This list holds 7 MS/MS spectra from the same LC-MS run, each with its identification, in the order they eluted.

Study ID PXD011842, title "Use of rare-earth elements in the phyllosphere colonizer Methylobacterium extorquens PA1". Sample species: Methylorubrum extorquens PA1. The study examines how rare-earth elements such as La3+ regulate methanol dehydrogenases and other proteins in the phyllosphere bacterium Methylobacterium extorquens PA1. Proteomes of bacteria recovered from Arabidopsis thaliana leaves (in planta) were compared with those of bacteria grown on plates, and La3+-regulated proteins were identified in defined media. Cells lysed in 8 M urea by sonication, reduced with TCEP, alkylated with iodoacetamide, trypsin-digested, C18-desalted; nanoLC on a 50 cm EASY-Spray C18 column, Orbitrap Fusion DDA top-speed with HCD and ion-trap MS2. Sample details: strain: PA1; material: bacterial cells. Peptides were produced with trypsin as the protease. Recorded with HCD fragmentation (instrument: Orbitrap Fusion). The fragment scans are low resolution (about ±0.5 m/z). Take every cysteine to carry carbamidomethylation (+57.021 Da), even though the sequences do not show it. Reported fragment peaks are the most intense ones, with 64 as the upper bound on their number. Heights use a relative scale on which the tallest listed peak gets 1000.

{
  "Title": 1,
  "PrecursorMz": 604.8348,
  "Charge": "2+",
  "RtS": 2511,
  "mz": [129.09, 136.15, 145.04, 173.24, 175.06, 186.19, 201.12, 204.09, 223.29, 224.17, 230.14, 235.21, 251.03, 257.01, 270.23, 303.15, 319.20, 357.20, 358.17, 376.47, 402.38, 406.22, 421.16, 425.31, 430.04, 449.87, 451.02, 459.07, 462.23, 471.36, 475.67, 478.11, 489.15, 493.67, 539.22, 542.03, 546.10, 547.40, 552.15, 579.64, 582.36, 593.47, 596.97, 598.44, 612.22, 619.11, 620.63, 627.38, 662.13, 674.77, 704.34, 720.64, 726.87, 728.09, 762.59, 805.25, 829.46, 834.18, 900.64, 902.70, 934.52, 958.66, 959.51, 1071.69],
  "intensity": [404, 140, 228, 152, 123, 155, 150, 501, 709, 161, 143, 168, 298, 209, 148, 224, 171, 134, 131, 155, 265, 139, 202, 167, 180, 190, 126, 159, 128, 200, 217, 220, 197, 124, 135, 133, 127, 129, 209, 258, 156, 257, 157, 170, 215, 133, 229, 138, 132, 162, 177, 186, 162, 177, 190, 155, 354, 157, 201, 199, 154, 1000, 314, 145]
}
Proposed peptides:
1) HIEVQILGDGK	99%
Calculated monoisotopic mass: 1207.6561 Da
Intensity explained: 31%
Observed mass: 1207.655 Da
Identified fragments:
y1-H2O	129.09
y2	204.09
a2	223.29
b2	251.03
y3	319.20
y5	489.15
y8	829.46
y9	958.66
y9 13C	959.51
y10	1071.69

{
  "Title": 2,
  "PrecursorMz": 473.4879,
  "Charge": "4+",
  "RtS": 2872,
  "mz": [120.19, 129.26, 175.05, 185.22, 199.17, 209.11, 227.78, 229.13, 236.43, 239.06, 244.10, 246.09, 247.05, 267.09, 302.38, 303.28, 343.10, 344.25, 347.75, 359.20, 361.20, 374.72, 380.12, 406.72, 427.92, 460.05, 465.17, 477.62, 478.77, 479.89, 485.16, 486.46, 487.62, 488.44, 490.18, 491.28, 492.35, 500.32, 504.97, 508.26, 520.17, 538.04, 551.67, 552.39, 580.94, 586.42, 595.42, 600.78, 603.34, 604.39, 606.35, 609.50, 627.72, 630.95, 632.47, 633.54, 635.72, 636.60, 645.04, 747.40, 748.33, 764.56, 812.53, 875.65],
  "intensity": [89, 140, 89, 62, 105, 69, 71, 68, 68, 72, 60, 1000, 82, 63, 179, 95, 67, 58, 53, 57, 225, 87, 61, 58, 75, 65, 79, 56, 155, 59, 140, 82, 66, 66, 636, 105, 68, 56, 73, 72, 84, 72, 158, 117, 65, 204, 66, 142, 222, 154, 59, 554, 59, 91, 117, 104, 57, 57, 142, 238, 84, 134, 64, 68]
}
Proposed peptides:
1) VRDGGFDKVQDAIEDAR	99%
Calculated monoisotopic mass: 1889.9232 Da
Intensity explained: 53%
Observed mass: 1889.922 Da
Identified fragments:
imm(F)	120.19
y1	175.05
y2-NH3	229.13
y2	246.09
y5(2+)	302.38
y3	361.20
b9-H2O(2+)	478.77
b5	485.16
y4	490.18
y4 13C	491.28
b10(2+)	551.67
y5	603.34
b11(2+)	609.50
b6	632.47
b12(2+)	645.04
b7	747.40
b7 13C	748.33

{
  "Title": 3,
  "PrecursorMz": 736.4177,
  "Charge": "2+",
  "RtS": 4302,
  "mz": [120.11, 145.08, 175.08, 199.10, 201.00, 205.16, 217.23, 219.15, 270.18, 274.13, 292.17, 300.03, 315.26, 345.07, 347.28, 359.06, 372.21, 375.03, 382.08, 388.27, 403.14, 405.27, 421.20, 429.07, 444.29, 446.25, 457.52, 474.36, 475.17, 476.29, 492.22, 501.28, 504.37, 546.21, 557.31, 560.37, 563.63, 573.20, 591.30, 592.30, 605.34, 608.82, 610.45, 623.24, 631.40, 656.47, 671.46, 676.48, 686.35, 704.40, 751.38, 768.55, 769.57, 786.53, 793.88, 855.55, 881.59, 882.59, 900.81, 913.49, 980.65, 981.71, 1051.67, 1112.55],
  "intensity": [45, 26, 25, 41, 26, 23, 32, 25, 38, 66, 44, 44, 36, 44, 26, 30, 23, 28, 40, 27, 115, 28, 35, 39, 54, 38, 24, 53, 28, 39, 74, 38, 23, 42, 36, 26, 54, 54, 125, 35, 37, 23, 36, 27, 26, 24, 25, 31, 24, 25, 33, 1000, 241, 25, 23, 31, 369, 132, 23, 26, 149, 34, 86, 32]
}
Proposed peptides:
1) FGSEAVIPGNIIVR	99%
Calculated monoisotopic mass: 1470.8195 Da
Intensity explained: 65%
Observed mass: 1470.821 Da
Identified fragments:
y1	175.08
b2	205.16
b3	292.17
b4-H2O	403.14
b4	421.20
b5-H2O	474.36
b5	492.22
b6-H2O	573.20
b6	591.30
b6 13C	592.30
y6	671.46
b7-H2O	686.35
b7	704.40
y7	768.55
y7 13C	769.57
y8	881.59
y8 13C	882.59
y9	980.65
y9 13C	981.71
y10	1051.67

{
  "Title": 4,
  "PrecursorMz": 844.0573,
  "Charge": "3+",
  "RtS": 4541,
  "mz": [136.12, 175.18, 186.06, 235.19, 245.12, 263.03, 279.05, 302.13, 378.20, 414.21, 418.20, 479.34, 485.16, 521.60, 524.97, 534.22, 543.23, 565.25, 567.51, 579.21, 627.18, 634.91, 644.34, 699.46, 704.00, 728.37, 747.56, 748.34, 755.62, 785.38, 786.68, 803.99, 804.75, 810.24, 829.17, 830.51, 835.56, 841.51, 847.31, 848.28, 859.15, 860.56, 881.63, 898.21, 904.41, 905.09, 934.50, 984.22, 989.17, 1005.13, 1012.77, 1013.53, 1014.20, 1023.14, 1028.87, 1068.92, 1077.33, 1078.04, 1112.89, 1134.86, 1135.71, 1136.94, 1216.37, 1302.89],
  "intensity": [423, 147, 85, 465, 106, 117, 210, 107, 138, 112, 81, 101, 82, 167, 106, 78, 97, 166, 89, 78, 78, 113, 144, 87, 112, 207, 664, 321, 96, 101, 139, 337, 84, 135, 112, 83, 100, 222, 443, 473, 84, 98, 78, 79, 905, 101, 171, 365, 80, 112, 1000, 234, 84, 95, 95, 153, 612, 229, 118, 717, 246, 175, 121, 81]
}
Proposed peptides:
1) VYDEGCLSIPEFYGEVERPDR	99%
Calculated monoisotopic mass: 2529.1482 Da
Intensity explained: 52%
Observed mass: 2529.150 Da
Identified fragments:
imm(Y)	136.12
y1	175.18
a2	235.19
b2-H2O	245.12
b2	263.03
b3	378.20
y8(2+) or a4	479.34
y4	543.23
y12(2+)	747.56
y13(2+)	803.99
y14(2+)	847.31
y15(2+)	904.41
y16(2+)	984.22
y17(2+)	1012.77
y18(2+)	1077.33
y19(2+)	1134.86
y20(2+)	1216.37

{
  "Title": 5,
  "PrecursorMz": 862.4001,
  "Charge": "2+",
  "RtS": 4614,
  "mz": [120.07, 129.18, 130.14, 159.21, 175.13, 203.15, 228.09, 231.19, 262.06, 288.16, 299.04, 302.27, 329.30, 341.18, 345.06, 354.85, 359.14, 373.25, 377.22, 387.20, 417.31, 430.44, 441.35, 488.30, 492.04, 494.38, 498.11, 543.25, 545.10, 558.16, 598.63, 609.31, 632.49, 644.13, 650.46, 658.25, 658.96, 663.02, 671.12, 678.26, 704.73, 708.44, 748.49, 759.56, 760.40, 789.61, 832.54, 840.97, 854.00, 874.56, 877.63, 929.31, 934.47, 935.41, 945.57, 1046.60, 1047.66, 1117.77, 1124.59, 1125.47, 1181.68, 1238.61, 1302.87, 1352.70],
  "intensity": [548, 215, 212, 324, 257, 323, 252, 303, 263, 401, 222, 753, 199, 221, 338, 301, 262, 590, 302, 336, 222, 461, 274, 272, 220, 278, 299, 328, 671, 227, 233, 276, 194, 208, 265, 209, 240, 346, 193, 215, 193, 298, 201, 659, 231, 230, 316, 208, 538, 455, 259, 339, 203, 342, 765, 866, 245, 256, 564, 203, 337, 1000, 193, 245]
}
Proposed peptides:
1) FNDDWTADTLGAEIR	99%
Calculated monoisotopic mass: 1722.7849 Da
Intensity explained: 27%
Observed mass: 1722.786 Da
Identified fragments:
imm(W)	159.21
y1	175.13
b2	262.06
y2	288.16
b3-H2O	359.14
b3	377.22
y3	417.31
y4	488.30
b5	678.26
y7	759.56
y7 13C	760.40
y8	874.56
y9	945.57
y10	1046.60
y10 13C	1047.66

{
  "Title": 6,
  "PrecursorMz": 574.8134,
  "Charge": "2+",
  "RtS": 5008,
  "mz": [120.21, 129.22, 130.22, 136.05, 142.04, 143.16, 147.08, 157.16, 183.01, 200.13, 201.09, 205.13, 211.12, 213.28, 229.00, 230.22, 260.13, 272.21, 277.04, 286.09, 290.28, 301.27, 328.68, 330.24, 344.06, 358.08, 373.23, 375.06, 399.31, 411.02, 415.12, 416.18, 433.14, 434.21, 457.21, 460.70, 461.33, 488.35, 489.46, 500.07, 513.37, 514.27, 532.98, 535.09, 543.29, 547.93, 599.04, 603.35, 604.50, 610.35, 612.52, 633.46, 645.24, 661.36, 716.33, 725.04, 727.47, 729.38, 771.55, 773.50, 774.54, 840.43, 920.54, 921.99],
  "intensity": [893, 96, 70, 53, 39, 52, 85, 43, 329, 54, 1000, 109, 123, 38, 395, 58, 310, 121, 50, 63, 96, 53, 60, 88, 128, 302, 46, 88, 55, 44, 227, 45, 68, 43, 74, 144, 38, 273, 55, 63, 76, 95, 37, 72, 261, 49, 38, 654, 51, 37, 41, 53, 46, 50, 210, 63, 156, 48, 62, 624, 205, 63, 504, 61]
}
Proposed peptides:
1) EVFGIDLDLK	99%
Calculated monoisotopic mass: 1147.6125 Da
Intensity explained: 62%
Observed mass: 1147.612 Da
Identified fragments:
imm(F)	120.21
y1-H2O	129.22
y1	147.08
a2	201.09
b2-H2O	211.12
b2	229.00
y2	260.13
y3	375.06
b4-H2O	415.12
b4-H2O 13C	416.18
b4	433.14
y8(2+)	460.70
y4	488.35
y4 13C	489.46
y5	603.35
y5 13C	604.50
b6	661.36
y6	716.33
y7	773.50
y8	920.54

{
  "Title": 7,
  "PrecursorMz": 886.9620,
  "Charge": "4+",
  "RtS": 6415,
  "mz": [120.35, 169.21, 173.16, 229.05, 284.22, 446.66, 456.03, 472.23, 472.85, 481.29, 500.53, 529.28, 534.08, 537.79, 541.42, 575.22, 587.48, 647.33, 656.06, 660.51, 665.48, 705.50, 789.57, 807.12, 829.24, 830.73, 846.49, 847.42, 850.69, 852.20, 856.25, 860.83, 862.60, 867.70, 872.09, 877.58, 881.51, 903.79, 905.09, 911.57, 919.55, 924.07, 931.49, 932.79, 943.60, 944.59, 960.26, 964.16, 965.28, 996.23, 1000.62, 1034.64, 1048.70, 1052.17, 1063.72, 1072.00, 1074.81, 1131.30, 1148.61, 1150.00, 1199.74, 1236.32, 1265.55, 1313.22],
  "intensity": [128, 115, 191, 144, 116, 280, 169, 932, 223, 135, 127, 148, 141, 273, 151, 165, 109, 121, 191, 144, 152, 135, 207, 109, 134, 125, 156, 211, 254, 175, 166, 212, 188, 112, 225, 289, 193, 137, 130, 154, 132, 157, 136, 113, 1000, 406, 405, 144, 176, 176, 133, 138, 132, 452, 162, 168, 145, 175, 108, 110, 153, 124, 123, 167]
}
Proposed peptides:
1) ISADSIIEGLTFDDVLLRPAASSVMPGEVDIASR	90%
Calculated monoisotopic mass: 3543.8131 Da
Intensity explained: 32%
Observed mass: 3543.819 Da
Identified fragments:
imm(F)	120.35
a2	173.16
y9(2+)	472.23
b6	587.48
y6	660.51
y7	789.57
y8	846.49
y17(2+)	872.09
y9	943.60
y9 13C	944.59
y20(2+)	1034.64
y10	1074.81
y22(2+)	1150.00
b24(2+)	1236.32